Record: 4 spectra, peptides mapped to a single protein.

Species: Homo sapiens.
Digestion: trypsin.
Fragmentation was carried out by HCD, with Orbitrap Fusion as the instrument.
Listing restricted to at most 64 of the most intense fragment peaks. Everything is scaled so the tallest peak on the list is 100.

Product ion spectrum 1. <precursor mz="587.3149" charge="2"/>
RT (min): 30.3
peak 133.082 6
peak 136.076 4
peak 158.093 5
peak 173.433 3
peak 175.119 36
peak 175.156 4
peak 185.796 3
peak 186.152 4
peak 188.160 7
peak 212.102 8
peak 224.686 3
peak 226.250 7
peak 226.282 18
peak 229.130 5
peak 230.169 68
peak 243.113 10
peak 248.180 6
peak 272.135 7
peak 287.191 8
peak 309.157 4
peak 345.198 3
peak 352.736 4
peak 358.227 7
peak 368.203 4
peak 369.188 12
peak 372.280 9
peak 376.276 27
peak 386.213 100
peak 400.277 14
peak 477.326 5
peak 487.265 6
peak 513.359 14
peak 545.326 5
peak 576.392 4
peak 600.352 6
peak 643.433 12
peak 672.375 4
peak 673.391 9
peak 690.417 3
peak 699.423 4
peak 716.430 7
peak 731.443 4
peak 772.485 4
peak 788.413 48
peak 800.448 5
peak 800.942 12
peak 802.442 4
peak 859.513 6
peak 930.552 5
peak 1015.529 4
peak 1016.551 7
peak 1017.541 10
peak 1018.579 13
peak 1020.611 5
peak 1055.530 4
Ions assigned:
386.213: y3
230.169: cleaved tag
788.413: b5
175.119: y1
513.359: b3
400.277: b2
369.188: y3-NH3
673.391: b4
372.280: a2
287.191: b1
212.102: int. PN
272.135: y2-NH3
158.093: y1-NH3
368.203: y3-H2O
Suggested sequence: [+229.1629]-GLLC[+57.0215]DPNR [very strong]

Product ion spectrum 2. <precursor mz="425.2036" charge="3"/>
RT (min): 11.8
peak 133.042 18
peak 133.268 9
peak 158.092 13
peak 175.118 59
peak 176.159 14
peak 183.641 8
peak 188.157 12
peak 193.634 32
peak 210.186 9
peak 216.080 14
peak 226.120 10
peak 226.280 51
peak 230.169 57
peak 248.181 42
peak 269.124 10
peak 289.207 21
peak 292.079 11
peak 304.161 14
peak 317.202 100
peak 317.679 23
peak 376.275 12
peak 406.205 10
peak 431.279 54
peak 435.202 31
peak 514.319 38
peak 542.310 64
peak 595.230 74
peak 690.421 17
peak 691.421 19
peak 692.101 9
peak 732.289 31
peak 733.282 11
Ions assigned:
317.202: b1
595.230: y4
542.310: b3
175.118: y1
230.169: cleaved tag
514.319: a3
435.202: y3
732.289: y5
289.207: a1
133.042: C(cam) immonium
304.161: y2
158.092: y1-NH3
292.079: int. C[+57.0215]M
226.120: int. PQ
Suggested sequence: [+229.1629]-SPQHC[+57.0215]MER [very strong]

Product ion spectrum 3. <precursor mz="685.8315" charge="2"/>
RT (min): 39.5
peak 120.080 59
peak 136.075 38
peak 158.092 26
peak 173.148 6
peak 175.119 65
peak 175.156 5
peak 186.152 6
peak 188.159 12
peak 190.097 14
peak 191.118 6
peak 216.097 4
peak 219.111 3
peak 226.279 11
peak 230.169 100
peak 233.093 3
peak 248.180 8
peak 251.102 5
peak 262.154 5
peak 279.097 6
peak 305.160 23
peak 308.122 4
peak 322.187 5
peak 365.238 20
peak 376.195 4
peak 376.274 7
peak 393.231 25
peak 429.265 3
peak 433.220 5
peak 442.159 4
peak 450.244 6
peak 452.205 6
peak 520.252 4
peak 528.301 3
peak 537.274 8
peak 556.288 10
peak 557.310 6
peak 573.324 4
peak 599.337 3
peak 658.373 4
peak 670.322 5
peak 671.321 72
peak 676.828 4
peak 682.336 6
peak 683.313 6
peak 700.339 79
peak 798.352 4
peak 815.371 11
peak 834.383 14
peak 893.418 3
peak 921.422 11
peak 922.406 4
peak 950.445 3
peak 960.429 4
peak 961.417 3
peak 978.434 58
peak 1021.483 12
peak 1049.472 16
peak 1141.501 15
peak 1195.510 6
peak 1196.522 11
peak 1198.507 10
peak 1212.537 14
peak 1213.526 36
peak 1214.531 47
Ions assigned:
230.169: cleaved tag
700.339: y6
671.321: b3
175.119: y1
120.080: F immonium
978.434: b6
136.075: Y immonium
158.092: y1-NH3
393.231: b1
305.160: y2-NH3
365.238: a1
1049.472: b7
834.383: b4
1021.483: a7
921.422: b5
815.371: y7
556.288: b2
537.274: y5
450.244: y4
279.097: int. YD
191.118: int. AF-CO
683.313: y6-NH3
433.220: y4-NH3
322.187: y2
251.102: int. YS
216.097: int. SGA
960.429: b6-H2O
376.195: y3-NH3
442.159: int. YDY
520.252: y5-NH3
676.828: prec-H2O++
308.122: int. YSG
233.093: int. YS-H2O
893.418: a5
528.301: a2
219.111: int. AF
950.445: a6
Suggested sequence: [+229.1629]-YYDYSGAFR [very strong]

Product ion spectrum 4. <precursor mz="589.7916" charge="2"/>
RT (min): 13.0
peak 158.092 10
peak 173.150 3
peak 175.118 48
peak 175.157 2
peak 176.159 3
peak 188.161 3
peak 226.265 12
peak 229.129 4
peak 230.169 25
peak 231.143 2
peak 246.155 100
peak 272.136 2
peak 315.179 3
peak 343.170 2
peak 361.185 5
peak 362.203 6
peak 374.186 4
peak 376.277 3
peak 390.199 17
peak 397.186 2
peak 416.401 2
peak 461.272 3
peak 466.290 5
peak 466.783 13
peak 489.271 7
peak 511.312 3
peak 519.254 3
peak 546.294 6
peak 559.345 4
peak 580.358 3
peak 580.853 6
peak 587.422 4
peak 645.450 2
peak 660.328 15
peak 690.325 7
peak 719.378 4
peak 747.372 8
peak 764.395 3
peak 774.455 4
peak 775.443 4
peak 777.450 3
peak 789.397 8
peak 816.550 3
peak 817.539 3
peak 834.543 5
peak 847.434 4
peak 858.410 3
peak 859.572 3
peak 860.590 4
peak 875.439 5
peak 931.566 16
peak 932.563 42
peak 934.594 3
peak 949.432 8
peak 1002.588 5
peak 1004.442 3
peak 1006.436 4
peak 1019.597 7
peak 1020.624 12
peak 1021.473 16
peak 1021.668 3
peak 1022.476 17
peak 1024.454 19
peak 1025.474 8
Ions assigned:
175.118: y1
230.169: cleaved tag
390.199: b1
660.328: b4
158.092: y1-NH3
789.397: y7
747.372: b5
489.271: b2
690.325: y6
546.294: b3
362.203: a1
875.439: b6
719.378: a5
847.434: a6
858.410: b6-NH3
461.272: a2
519.254: y4
Suggested sequence: [+229.1629]-C[+57.0215]VGNSQER [very strong]

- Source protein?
  Melanotransferrin (MELTF, P08582).

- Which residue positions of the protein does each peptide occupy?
  YYDYSGAFR (207-215), GLLCDPNR (354-361), SPQHCMER (402-409), CVGNSQER (545-552).

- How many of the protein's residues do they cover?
  The covered part amounts to 33 of 738 residues (4%).